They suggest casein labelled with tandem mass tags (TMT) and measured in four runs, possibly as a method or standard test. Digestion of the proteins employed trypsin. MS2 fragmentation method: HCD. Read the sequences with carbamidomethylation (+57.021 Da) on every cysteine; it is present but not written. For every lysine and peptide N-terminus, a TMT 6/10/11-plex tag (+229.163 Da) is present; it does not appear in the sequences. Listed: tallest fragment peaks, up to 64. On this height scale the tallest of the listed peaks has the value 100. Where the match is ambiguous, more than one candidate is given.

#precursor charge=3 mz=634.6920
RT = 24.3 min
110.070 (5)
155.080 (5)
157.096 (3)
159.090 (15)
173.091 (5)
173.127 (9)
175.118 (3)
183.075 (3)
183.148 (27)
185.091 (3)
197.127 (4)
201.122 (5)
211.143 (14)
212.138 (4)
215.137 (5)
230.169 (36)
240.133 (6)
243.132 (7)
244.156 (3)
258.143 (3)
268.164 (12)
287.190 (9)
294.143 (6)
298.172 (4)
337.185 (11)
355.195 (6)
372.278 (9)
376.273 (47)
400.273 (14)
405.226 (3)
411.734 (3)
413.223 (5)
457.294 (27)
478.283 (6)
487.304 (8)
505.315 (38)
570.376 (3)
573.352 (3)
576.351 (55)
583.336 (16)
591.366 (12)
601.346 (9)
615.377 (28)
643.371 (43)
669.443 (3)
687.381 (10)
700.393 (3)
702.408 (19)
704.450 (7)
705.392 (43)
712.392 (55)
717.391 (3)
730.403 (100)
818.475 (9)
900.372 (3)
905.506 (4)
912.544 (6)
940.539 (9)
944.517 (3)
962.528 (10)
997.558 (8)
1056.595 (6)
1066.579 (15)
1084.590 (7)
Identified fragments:
| m/z | ion |
|---|---|
| 157.10 | internal-SP-CO |
| 159.09 | W immonium |
| 173.13 | internal-SL-CO |
| 183.15 | internal-PL-CO |
| 185.09 | internal-SP |
| 201.12 | internal-SL |
| 211.14 | internal-PL |
| 215.14 | internal-LE-CO |
| 230.17 | tag ion |
| 240.13 | internal-LGS-H2O |
| 243.13 | internal-LE |
| 244.16 | y2-H2O++ |
| 258.14 | internal-LGS |
| 268.16 | internal-PLG |
| 287.19 | b1 |
| 298.17 | internal-SPL |
| 355.20 | internal-SPLG |
| 372.28 | a2 |
| 376.27 | y1 |
| 400.27 | b2 |
| 457.29 | b3 |
| 487.30 | y2-H2O |
| 505.32 | y2 |
| 576.35 | y3 |
| 615.38 | a4 |
| 643.37 | b4 |
| 687.38 | y4-H2O |
| 702.41 | a5 |
| 705.39 | y4 |
| 712.39 | b5-H2O |
| 730.40 | b5 |
| 818.48 | y5 |
| 905.51 | y6 |
| 912.54 | a7 |
| 940.54 | b7 |
| 944.52 | y7-H2O |
| 962.53 | y7 |
| 997.56 | b8 |
| 1056.60 | a9 |
| 1066.58 | b9-H2O |
| 1084.59 | b9 |
Interpretation: GIGWSPLGSLEAEK (99%)
Modified residues: only the fixed ones
Formula: C81[13C]8H142N18[15N]2O25
Intensity explained: 86%
Stretches of unproven order: P6-L7
Probable second peptide in the scan: TFLIWINEEDHTR (3+), giving y1 175.12, y3 413.22, b2 478.28, b3 591.37, b4 704.45, y7 900.37